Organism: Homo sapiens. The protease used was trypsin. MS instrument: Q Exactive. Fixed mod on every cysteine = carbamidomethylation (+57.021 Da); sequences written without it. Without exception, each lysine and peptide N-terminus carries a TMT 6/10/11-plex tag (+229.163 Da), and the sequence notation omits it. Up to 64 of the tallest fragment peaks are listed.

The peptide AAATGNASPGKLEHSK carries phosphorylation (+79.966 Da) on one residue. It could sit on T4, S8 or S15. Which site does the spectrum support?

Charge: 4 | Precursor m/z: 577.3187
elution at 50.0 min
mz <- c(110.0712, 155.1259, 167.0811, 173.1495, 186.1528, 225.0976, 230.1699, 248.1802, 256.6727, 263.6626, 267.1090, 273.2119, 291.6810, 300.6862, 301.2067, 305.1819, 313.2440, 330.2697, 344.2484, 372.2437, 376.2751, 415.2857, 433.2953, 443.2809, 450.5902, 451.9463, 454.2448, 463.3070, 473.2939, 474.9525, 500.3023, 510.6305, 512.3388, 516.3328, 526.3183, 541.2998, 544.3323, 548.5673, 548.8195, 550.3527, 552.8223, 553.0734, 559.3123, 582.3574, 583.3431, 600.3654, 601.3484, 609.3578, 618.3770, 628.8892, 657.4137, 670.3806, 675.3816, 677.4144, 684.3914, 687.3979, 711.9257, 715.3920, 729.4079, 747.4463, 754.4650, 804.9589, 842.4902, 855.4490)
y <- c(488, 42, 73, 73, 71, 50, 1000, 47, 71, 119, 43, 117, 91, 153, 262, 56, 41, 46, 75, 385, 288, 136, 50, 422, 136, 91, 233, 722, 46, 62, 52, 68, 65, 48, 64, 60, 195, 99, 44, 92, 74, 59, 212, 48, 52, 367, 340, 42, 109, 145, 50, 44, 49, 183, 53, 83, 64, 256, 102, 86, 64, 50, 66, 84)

Result: site S8, AAATGNAS(ph)PGKLEHSK. b4 at 544.3323, b5 at 601.3484 and b6 at 715.3920 can be explained by S8 but not by T4. ion(s): y2 at 463.3070, y3 at 600.3654 and y8²⁺ at 677.4144 | fits: S8 | does not fit: S15.

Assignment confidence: confident, 99%
Annotated peaks: 110.0712 imm. H | 225.0976 int. HS | 230.1699 whole tag | 267.1090 int. EH | 273.2119 a1 | 291.6810 y3-H2O²⁺ | 300.6862 y3²⁺ | 301.2067 b1 | 344.2484 a2 | 372.2437 b2 | 376.2751 y1 | 415.2857 a3 | 443.2809 b3 | 451.9463 y8³⁺ | 463.3070 y2 | 512.3388 int. PGK | 516.3328 a4 | 526.3183 b4-H2O | 544.3323 b4 | 552.8223 prec-H3PO4⁴⁺ | 553.0734 prec-H3PO4⁴⁺+i | 582.3574 y3-H2O | 583.3431 b5-H2O | 600.3654 y3 | 601.3484 b5 | 628.8892 y7²⁺ | 657.4137 int. GKLE | 677.4144 y8²⁺ | 687.3979 a6 | 711.9257 y9-H3PO4²⁺ | 715.3920 b6 | 729.4079 y4 | 747.4463 y10-H3PO4²⁺ | 754.4650 int. PGKLE | 804.9589 b13-H3PO4²⁺ | 842.4902 y5 | 855.4490 b8-H3PO4